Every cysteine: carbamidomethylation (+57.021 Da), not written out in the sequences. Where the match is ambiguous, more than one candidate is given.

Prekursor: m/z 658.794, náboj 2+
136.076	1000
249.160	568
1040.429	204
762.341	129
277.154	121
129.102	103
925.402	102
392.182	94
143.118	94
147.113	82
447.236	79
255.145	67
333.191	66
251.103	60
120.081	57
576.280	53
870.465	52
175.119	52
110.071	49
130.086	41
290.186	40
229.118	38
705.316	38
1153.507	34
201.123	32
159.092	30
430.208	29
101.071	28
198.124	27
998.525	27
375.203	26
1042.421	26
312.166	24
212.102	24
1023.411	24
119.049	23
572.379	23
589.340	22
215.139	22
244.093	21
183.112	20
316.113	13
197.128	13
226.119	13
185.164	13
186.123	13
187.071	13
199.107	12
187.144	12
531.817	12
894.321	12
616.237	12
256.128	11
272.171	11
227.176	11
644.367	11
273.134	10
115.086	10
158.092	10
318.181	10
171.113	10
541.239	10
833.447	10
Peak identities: 136.076 = imm(Y), 249.160 = a2, 1040.429 = y8, 762.341 = y6, 277.154 = b2, 129.102 = y1-H2O, 925.402 = y7, 392.182 = b3, 147.113 = y1, 447.236 = y3, 333.191 = y2, 576.280 = y4, 130.086 = y1-NH3, 229.118 = LD internal, 705.316 = y5, 1153.507 = y9, 201.123 = LD-CO internal, 159.092 = imm(W), 430.208 = y3-NH3, 1023.411 = y8-NH3, 244.093 = EN internal, 316.113 = GEE internal, 187.071 = GE internal
Peptide call: YLDYGEENWK (near certain, 99%)
PTMs: none | Measured neutral mass: 1315.573 Da | Order not shown by the fragments: none

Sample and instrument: Organism: Homo sapiens. The sample: run type: fraction series; strain: MHCC97H; material: cells; health: hepatocellular carcinoma; method: Q Exactive, data-dependent LC-MS/MS. Tandem mass spectra were obtained by HCD.